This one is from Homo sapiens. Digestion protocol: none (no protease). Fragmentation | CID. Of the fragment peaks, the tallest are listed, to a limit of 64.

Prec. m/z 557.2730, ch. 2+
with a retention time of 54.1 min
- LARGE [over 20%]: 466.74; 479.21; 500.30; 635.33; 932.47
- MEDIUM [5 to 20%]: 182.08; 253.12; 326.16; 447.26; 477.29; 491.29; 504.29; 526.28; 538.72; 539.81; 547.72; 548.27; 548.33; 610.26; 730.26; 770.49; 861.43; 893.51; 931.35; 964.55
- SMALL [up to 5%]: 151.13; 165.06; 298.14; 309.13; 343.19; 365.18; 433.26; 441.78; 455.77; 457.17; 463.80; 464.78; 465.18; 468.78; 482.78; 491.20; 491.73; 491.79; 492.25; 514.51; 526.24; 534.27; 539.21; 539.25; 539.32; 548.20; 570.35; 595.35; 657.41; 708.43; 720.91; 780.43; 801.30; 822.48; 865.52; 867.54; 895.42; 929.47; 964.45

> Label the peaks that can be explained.
182.08	y1
253.12	y2
479.21	y4
610.26	y5
504.29	b4
635.33	b5
861.43	b7
932.47	b8
466.74	b8++
548.27	p-H2O++
298.14	PEA internal

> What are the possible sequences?
1. SRFLMPEAY	firm

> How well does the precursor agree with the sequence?
Computed m/z 557.2735, giving -0.9 ppm error.

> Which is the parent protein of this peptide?
Signal-induced proliferation-associated 1-like protein 1 (SIPA1L1, O43166), residues 151 to 159.

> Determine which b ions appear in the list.
b4, b5, b7 and b8.